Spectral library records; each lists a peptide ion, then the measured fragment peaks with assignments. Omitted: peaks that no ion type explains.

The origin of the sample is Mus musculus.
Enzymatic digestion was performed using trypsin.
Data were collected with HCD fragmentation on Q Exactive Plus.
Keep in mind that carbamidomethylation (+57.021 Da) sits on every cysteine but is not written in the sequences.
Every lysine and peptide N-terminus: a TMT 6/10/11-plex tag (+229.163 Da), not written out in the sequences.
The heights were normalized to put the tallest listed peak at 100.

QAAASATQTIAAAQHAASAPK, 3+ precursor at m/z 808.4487
> Mz=110.071; RelativeIntensity=43; assignment=immonium H
> Mz=209.102; RelativeIntensity=16; assignment=internal HA
> Mz=212.102; RelativeIntensity=10; assignment=internal TQ-18
> Mz=230.113; RelativeIntensity=9; assignment=internal TQ
> Mz=230.169; RelativeIntensity=30; assignment=whole tag
> Mz=337.161; RelativeIntensity=6; assignment=internal AQH
> Mz=358.227; RelativeIntensity=14; assignment=b1
> Mz=376.274; RelativeIntensity=14; assignment=y1
> Mz=429.264; RelativeIntensity=11; assignment=b2
> Mz=455.767; RelativeIntensity=13; assignment=y7^2
> Mz=473.327; RelativeIntensity=100; assignment=y2
> Mz=500.301; RelativeIntensity=13; assignment=b3
> Mz=544.364; RelativeIntensity=18; assignment=y3
> Mz=571.338; RelativeIntensity=17; assignment=b4
> Mz=631.395; RelativeIntensity=26; assignment=y4
> Mz=658.369; RelativeIntensity=15; assignment=b5
> Mz=702.432; RelativeIntensity=40; assignment=y5
> Mz=729.406; RelativeIntensity=20; assignment=b6
> Mz=773.468; RelativeIntensity=33; assignment=y6
> Mz=812.442; RelativeIntensity=6; assignment=b7-18
> Mz=830.452; RelativeIntensity=16; assignment=b7
> Mz=861.455; RelativeIntensity=6; assignment=b16^2
> Mz=910.526; RelativeIntensity=13; assignment=y7
> Mz=958.511; RelativeIntensity=10; assignment=b8
> Mz=1041.548; RelativeIntensity=9; assignment=b9-18
> Mz=1059.558; RelativeIntensity=14; assignment=b9
> Mz=1243.679; RelativeIntensity=8; assignment=b11
Posterior probability: 0.99